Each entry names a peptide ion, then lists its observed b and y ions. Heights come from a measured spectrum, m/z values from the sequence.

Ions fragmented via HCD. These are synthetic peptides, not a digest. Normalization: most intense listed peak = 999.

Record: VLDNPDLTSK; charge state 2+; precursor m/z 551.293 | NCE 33
- 147.113/60 y1
- 213.160/350 b2
- 234.145/90 y2
- 328.187/110 b3
- 330.682/50 y6++
- 335.193/170 y3
- 387.703/20 y7++
- 442.230/30 b4
- 448.277/140 y4
- 501.759/20 y9++
- 563.304/50 y5
- 660.356/629 y6
- 774.399/300 y7
- 889.426/999 y8
- 1002.510/230 y9

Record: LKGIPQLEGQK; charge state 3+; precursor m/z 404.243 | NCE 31
- 147.113/397 y1
- 242.186/227 b2
- 255.176/159 b5++
- 275.171/91 y2
- 287.663/34 y5++
- 299.208/431 b3
- 319.205/68 b6++
- 332.193/897 y3
- 400.219/272 y7++
- 412.292/783 b4
- 461.235/999 y4
- 509.345/148 b5
- 549.319/34 y10++
- 574.320/999 y5
- 637.403/363 b6
- 702.378/125 y6
- 750.487/23 b7
- 799.431/102 y7

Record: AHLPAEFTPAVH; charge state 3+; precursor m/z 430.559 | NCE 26
- 156.077/719 y1
- 209.103/270 b2
- 212.121/320 y4++
- 255.145/180 y2
- 262.645/60 y5++
- 310.164/30 b6++
- 322.187/529 b3
- 326.182/100 y3
- 383.698/30 b7++
- 419.240/40 b4
- 423.235/999 y4
- 434.222/60 b8++
- 490.277/220 b5
- 524.283/160 y5
- 619.320/480 b6
- 671.351/50 y6
- 766.388/210 b7
- 867.436/10 b8

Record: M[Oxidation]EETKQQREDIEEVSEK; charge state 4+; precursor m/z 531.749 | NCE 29
- 147.113/260 y1
- 231.632/90 y4++
- 276.155/120 y2
- 277.085/140 b2
- 360.674/30 y6++
- 363.187/999 y3
- 406.128/50 b3
- 431.191/549 b10+++
- 462.256/839 y4
- 468.886/30 b11+++
- 507.176/30 b4
- 511.900/170 b12+++
- 524.248/30 b8++
- 554.914/50 b13+++
- 573.623/280 y14+++
- 591.298/969 y5
- 616.638/280 y15+++
- 617.302/190 y10++
- 646.283/619 b10++
- 659.652/330 y16+++
- 681.331/190 y11++
- 702.825/500 b11++
- 720.341/400 y6
- 745.360/270 y12++
- 767.346/490 b12++
- 831.867/320 b13++
- 833.425/160 y7

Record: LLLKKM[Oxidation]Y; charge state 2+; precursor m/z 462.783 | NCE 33
- 182.081/210 y1
- 227.175/559 b2
- 293.157/20 y4++
- 329.117/190 y2
- 340.259/40 b3
- 349.699/220 y5++
- 372.246/30 b6++
- 406.241/500 y6++
- 457.212/509 y3
- 468.354/10 b4
- 585.307/500 y4
- 596.449/60 b5
- 698.391/999 y5
- 743.485/20 b6
- 811.475/240 y6

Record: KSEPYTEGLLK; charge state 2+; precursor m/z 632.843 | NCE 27
- 147.113/372 y1
- 216.134/198 b2
- 260.197/244 y2
- 345.177/476 b3
- 373.281/23 y3
- 412.232/23 y7++
- 430.302/209 y4
- 446.706/46 b8++
- 460.758/116 y8++
- 503.248/23 b9++
- 525.279/12 y9++
- 559.345/70 y5
- 559.790/23 b10++
- 605.293/23 b5
- 660.393/116 y6
- 706.341/23 b6
- 823.456/81 y7
- 835.383/58 b7
- 892.405/93 b8
- 920.509/999 y8
- 1005.489/232 b9
- 1049.551/267 y9
- 1118.573/244 b10
- 1136.583/767 y10

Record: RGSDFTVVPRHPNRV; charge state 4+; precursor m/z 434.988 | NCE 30
- 118.086/10 y1
- 243.145/100 y4++
- 292.503/20 y7+++
- 301.162/20 b3
- 325.526/20 y8+++
- 332.656/40 b6++
- 388.230/30 y3
- 389.725/20 y6++
- 392.232/20 y10+++
- 416.189/719 b4
- 438.252/999 y7++
- 485.283/70 y4
- 487.786/699 y8++
- 537.320/769 y9++
- 558.301/40 b10++
- 563.257/340 b5
- 587.844/400 y10++
- 622.342/50 y5
- 626.831/20 b11++
- 664.305/190 b6
- 763.373/110 b7

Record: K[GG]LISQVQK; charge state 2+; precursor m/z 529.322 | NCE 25
- 147.113/240 y1
- 275.171/150 y2
- 356.229/340 b2
- 374.240/70 y3
- 392.240/10 b6++
- 456.269/20 b7++
- 469.313/420 b3
- 502.298/70 y4
- 556.345/40 b4
- 589.330/619 y5
- 684.404/100 b5
- 702.414/999 y6
- 783.472/200 b6
- 815.499/160 y7
- 911.531/220 b7

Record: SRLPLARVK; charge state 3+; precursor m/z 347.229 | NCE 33
- 147.113/40 y1
- 179.116/10 b3++
- 227.642/20 b4++
- 244.140/420 b2
- 246.181/30 y2
- 342.232/30 y6++
- 357.224/999 b3
- 397.753/90 b7++
- 402.282/60 y3
- 454.277/10 b4
- 473.319/549 y4
- 567.361/30 b5
- 586.404/200 y5
- 638.398/20 b6
- 683.456/30 y6

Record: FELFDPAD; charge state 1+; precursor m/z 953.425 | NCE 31
- 205.082/50 y2
- 277.118/969 b2
- 302.135/999 y3
- 390.202/400 b3
- 417.162/220 y4
- 564.230/30 y5
- 652.298/70 b5
- 820.388/40 b7

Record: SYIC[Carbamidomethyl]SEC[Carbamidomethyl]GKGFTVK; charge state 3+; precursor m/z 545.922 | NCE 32
- 147.113/190 y1
- 246.181/70 y2
- 251.103/400 b2
- 347.229/50 y3
- 364.187/30 b3
- 448.737/70 y8++
- 494.297/20 y4
- 513.258/40 y9++
- 551.319/130 y5
- 556.774/280 y10++
- 636.789/999 y11++
- 679.414/20 y6
- 693.331/420 y12++
- 736.435/110 y7
- 774.863/10 y13++
- 896.466/140 y8
- 1025.508/80 y9
- 1112.541/210 y10
- 1272.571/30 y11

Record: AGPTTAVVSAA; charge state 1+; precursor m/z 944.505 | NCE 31
- 327.166/160 b4
- 428.214/160 b5
- 499.251/719 b6
- 598.320/999 b7
- 697.388/410 b8
- 784.420/210 b9
- 855.457/120 b10

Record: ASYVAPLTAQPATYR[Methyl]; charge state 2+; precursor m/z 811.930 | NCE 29
- 189.135/20 y1
- 322.140/170 b3
- 352.198/10 y2
- 421.208/190 b4
- 492.245/80 b5
- 566.311/230 y10++
- 601.830/90 y11++
- 621.336/210 y5
- 749.394/90 y6
- 803.430/10 b8
- 820.431/120 y7
- 921.479/160 y8
- 1034.563/50 y9
- 1131.616/999 y10
- 1202.653/240 y11
- 1301.721/30 y12